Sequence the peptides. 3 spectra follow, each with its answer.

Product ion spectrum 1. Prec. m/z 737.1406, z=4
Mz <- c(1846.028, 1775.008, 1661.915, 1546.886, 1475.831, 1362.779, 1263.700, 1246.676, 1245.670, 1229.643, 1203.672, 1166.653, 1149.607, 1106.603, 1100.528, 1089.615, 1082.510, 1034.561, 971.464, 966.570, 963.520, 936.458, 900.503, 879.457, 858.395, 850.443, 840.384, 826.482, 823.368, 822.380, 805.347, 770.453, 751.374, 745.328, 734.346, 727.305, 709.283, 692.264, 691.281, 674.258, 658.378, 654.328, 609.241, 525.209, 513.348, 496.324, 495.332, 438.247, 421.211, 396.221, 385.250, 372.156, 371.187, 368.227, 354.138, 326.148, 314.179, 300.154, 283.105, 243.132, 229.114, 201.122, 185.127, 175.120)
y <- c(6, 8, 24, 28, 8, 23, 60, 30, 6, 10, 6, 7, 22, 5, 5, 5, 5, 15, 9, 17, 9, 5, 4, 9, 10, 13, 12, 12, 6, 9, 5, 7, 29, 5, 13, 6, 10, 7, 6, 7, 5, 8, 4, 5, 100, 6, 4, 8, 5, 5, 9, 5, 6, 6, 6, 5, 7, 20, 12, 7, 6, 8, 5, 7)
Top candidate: EGNANGTTLLEALDAIVPPSRPTDKPLR
Conf.: 0.99
Share of listed intensity explained: 68%
Peaks accounted for: 175.120 y1 | 185.127 int AL | 201.122 int LD-CO | 229.114 int LD | 243.132 int LE | 283.105 b3-H2O | 300.154 int ALD | 354.138 b4-H2O | 368.227 y3-NH3 | 371.187 int ALDA | 372.156 b4 | 385.250 y3 | 438.247 int PPSR | 495.332 y4-H2O | 496.324 y4-NH3 | 513.348 y4 | 525.209 b6-H2O | 727.305 b8-H2O | 745.328 b8 | 826.482 y7 | 840.384 b9-H2O | 858.395 b9 | 971.464 b10 | 1082.510 b11-H2O | 1100.528 b11 | 1149.607 y10-NH3 | 1166.653 y10 | 1245.670 y11-H2O | 1246.676 y11-NH3 | 1263.700 y11 | 1362.779 y12 | 1475.831 y13 | 1546.886 y14 | 1661.915 y15 | 1775.008 y16 | 1846.028 y17

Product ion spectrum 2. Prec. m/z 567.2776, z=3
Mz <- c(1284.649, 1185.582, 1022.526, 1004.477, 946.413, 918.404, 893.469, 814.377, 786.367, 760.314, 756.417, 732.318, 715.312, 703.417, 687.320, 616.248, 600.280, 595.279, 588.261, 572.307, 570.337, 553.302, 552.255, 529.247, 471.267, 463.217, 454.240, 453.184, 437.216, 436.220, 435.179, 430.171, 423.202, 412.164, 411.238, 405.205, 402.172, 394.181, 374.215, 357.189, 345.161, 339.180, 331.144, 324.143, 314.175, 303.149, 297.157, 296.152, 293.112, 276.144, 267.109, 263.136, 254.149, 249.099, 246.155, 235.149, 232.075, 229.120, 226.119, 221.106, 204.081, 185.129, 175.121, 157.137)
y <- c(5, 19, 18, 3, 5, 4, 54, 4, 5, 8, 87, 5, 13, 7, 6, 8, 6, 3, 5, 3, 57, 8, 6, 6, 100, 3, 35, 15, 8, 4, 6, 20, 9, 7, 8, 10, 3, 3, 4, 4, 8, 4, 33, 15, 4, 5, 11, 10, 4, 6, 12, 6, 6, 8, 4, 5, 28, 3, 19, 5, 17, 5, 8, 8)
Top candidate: ALC[Carbamidomethyl]AVYEHWVPQAR
Conf.: 0.99
Share of listed intensity explained: 81%; Species: Sparus aurata
Peaks accounted for: 157.137 a2 | 175.121 y1 | 185.129 b2 | 204.081 int C[Carbamidomethyl]A-CO | 226.119 int PQ | 232.075 int C[Carbamidomethyl]A | 235.149 int VY-CO | 246.155 y2 | 249.099 int EH-H2O | 263.136 int VY | 267.109 int EH | 293.112 int YE | 296.152 int HW-CO | 297.157 int PQA | 324.143 int HW | 331.144 int C[Carbamidomethyl]AV | 345.161 b3 | 357.189 y3-NH3 | 374.215 y3 | 412.164 int YEH-H2O | 430.171 int YEH | 435.179 int EHW-H2O | 453.184 int EHW | 454.240 y4-NH3 | 463.217 int AVYE | 471.267 y4 | 529.247 int VYEH | 552.255 int EHWV | 553.302 y5-NH3 | 570.337 y5 | 616.248 int YEHW | 756.417 y6 | 893.469 y7 | 1022.526 y8 | 1185.582 y9 | 1284.649 y10

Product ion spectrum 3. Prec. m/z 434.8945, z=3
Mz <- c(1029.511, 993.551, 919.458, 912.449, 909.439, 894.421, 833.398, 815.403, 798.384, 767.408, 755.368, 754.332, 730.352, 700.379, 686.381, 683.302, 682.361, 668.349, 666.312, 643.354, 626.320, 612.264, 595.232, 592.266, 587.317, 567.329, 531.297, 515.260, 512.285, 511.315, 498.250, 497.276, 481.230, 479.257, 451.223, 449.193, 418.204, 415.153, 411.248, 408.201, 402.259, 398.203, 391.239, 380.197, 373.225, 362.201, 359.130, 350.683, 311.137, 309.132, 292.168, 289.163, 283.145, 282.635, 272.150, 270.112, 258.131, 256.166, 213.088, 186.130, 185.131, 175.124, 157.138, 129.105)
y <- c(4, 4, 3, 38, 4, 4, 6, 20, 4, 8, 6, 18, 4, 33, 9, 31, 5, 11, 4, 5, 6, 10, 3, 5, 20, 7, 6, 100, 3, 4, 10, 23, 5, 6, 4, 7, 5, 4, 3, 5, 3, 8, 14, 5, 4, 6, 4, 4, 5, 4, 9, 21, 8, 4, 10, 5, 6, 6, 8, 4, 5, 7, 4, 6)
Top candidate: YKVPDGKPENR
Conf.: 0.99
Share of listed intensity explained: 54%; Species: Sparus aurata
Peaks accounted for: 175.124 y1 | 213.088 int PD | 258.131 y4^2 | 270.112 int PDG | 289.163 y2 | 292.168 b2 | 350.683 y6^2 | 373.225 b3-H2O | 391.239 b3 | 398.203 int PDGK | 408.201 y7^2 | 418.204 y3 | 497.276 y9-H2O^2 | 515.260 y4 | 626.320 y5-NH3 | 643.354 y5 | 682.361 y6-H2O | 700.379 y6 | 798.384 y7-NH3 | 815.403 y7 | 894.421 y8-H2O | 912.449 y8

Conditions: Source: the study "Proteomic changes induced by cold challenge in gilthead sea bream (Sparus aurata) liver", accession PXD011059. The sample under study is from Sparus aurata. Recorded for this sample: material: liver (pool of three fish); time: t1 (end of 4-week cooling to 11 °C); medium: experimental feed formulation; setting: recirculating aquaculture system tanks; extract: urea/thiourea/CHAPS protein extract, filter-aided tryptic digest. Proteolysis was carried out with trypsin. Which instrument? Q-Tof Ultima.